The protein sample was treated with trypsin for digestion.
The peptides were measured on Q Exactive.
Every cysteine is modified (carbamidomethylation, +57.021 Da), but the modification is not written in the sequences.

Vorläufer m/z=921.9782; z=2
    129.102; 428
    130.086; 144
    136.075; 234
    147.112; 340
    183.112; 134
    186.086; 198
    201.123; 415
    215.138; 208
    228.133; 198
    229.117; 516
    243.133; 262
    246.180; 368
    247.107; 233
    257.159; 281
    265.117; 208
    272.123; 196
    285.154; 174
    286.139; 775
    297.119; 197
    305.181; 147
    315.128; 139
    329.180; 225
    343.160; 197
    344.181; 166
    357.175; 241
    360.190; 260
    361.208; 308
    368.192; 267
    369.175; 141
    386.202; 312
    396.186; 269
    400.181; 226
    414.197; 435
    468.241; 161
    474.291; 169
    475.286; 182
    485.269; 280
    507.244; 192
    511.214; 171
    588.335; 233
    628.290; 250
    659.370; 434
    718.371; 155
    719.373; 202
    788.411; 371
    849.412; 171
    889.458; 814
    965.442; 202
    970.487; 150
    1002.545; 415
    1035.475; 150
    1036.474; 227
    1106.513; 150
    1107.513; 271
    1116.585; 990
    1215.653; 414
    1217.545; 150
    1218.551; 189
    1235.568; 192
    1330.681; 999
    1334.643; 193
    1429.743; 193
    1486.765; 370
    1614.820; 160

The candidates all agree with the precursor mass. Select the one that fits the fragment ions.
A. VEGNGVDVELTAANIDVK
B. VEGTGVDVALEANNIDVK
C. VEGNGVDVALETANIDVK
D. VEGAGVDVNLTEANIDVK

Chosen: D (VEGAGVDVNLTEANIDVK). b and y ions that find a matching peak: 10 for A, 8 for B, 12 for C and 20 for D.

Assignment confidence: confident
Ion assignments:
mz,ion
129.10,y1-H2O
130.09,y1-NH3
147.11,y1
186.09,internal-AN
201.12,a2
215.14,internal-LT
228.13,internal-NL
229.12,b2
246.18,y2
272.12,internal-GVD
285.15,internal-GAGV
286.14,b3
297.12,internal-EAN-H2O
315.13,internal-EAN
329.18,a4
343.16,internal-NID
344.18,y3-NH3
357.18,b4
361.21,y3
386.20,a5
396.19,b5-H2O
414.20,b5
474.29,y4
588.34,y5
628.29,b7
659.37,y6
788.41,y7
889.46,y8
1002.55,y9
1116.59,y10
1215.65,y11
1330.68,y12
1429.74,y13
1486.77,y14
1614.82,y16
Likely co-fragmented peptide: YTLEVQAADMGGEGLTGK, 2+, precursor 920.44. Ions: b2 265.12, y3 305.18, y5 475.29, b4 507.24, y8 718.37, y9 849.41, y11 1035.48, y12 1106.51